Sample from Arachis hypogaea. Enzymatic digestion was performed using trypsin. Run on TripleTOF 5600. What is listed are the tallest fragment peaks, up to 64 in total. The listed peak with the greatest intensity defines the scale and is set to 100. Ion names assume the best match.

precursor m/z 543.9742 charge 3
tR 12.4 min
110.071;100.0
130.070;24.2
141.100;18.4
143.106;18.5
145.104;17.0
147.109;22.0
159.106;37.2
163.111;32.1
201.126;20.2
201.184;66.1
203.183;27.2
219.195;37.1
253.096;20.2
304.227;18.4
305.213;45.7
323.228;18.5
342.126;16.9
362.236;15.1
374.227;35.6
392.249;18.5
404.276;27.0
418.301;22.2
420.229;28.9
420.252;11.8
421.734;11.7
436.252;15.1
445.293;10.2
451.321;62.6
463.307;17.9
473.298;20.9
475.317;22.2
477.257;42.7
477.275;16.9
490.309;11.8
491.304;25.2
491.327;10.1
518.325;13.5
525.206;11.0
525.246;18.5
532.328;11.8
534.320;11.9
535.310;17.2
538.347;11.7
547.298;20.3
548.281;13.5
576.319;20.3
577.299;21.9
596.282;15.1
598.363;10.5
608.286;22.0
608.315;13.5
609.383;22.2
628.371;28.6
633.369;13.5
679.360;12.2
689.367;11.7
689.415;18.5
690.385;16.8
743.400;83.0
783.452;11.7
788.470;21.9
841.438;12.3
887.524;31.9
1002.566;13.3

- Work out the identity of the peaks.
  110.07 = immonium H | 305.21 = whole tag | 392.25 = b1 | 421.73 = b5++ | 473.30 = b2-H2O | 491.30 = b2 | 576.32 = y6 | 628.37 = b3 | 743.40 = b4 | 788.47 = y8 | 887.52 = y9 | 1002.57 = y10

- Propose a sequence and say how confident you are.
  [+304.2054]-SVHDVVLVGGSTR (99%)

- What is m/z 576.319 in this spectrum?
  That's y6 at m/z 576.319, in other words the last 6 residues (VGGSTR), charge 1+.

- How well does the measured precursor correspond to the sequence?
  The calculated m/z comes out at 543.9790, for an error of -8.9 ppm.

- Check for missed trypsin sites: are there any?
  None.

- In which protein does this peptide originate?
  Heat shock cognate 70 kDa protein (Ahy_B03g068396, A0A445A9Y6), residues 344 to 356; number of other genes with the same peptide: 3.